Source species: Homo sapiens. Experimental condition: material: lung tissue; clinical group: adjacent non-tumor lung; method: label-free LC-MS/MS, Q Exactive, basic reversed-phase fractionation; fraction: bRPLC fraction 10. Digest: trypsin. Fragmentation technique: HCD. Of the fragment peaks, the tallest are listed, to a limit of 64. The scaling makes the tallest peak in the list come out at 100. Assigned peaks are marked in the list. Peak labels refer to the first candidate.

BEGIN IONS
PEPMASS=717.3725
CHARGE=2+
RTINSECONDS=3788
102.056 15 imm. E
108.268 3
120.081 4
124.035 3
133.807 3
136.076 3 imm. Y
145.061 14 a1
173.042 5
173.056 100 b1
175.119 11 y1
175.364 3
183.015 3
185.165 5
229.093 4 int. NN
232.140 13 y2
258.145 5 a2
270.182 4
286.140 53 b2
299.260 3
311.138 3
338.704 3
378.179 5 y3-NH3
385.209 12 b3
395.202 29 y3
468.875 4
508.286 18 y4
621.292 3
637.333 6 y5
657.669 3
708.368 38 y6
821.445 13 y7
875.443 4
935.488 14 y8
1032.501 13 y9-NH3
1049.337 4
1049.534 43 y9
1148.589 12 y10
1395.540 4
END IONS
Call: [Carbamyl]-ELVNNLAEIYGR [99%]
PTMs: carbamylation on the N-terminus | Elemental formula: C62H100N18O21 | Share of listed intensity explained: 87% | Cleavages seen: 11 of 11 | Source protein: EH domain-containing protein 3 (EHD3, Q9NZN3)